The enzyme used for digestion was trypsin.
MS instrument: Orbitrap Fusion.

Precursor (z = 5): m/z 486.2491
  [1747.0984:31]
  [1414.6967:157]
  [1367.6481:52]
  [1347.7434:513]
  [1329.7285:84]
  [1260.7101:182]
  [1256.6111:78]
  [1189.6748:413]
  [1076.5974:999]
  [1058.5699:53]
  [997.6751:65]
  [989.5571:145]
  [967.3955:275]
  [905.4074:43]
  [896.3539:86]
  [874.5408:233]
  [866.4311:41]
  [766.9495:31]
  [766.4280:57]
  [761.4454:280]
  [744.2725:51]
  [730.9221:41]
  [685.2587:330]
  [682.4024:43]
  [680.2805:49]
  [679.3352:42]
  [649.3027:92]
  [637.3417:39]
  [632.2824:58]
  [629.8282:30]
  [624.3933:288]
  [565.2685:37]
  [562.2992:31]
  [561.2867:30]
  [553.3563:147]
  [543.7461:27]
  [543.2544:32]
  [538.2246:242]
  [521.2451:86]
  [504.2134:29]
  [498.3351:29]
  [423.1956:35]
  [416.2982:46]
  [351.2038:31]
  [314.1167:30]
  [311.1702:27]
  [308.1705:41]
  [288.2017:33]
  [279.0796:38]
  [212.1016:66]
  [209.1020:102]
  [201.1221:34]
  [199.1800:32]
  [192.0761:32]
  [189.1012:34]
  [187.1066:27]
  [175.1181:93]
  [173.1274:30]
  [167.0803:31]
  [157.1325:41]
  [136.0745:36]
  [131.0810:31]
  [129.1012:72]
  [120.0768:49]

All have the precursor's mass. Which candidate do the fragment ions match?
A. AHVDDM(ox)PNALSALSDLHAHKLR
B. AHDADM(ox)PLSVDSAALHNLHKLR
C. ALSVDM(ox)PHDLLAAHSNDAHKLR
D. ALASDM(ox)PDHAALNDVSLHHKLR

AHVDDM(ox)PNALSALSDLHAHKLR, choice A.

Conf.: near certain, 99%
Peak identities: y1 at 175.1181 | y2 at 288.2017 | y3 at 416.2982 | y4 at 553.3563 | y5 at 624.3933 | y6 at 761.4454 | y7 at 874.5408 | y8 at 989.5571 | y9 at 1076.5974 | y10 at 1189.6748 | y11 at 1260.7101 | y12 at 1347.7434 | y13++ at 730.9221 | y14++ at 766.4280 | b2 at 209.1020 | b3 at 308.1705 | b4 at 423.1956 | b4++ at 212.1016 | b5 at 538.2246 | b6 at 685.2587 | b8 at 896.3539 | b9 at 967.3955 | y9-H2O at 1058.5699 | y12-H2O at 1329.7285 | internal LS-CO at 173.1274 | internal LS at 201.1221